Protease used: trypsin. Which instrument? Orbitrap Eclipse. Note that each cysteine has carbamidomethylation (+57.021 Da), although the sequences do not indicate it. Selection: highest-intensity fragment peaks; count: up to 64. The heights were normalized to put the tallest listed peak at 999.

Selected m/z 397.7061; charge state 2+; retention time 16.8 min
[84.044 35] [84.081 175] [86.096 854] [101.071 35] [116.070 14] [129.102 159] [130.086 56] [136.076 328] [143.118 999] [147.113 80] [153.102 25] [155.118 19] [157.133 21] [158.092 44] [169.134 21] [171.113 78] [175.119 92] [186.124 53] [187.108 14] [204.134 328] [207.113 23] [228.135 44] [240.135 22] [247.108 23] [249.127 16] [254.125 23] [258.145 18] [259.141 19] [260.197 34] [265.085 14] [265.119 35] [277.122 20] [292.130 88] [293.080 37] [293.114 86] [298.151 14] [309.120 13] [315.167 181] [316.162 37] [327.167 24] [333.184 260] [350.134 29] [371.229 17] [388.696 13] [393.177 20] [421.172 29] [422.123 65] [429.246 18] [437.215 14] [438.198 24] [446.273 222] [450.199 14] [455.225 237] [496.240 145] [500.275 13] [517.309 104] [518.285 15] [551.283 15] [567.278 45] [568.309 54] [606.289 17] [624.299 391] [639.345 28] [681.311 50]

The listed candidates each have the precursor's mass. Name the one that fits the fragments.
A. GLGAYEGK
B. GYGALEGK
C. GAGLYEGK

A, sequence GLGAYEGK. The b and y ions that match come to 7 for A, 2 for B and 3 for C.

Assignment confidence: high
Peaks accounted for: 147.113 (y1); 204.134 (y2); 496.240 (y4); 567.278 (y5); 624.299 (y6); 171.113 (b2); 228.135 (b3); 129.102 (y1-H2O); 130.086 (y1-NH3); 186.124 (y2-H2O); 187.108 (y2-NH3); 315.167 (y3-H2O); 606.289 (y6-H2O); 153.102 (b2-H2O); 143.118 (a2); 265.119 (internal YE-CO); 292.130 (internal GAY); 293.114 (internal YE); 350.134 (internal YEG); 421.172 (internal GAYE); 84.044 (imm(E-H2O)); 84.081 (imm(K-NH3)); 86.096 (imm(L/I)); 136.076 (imm(Y))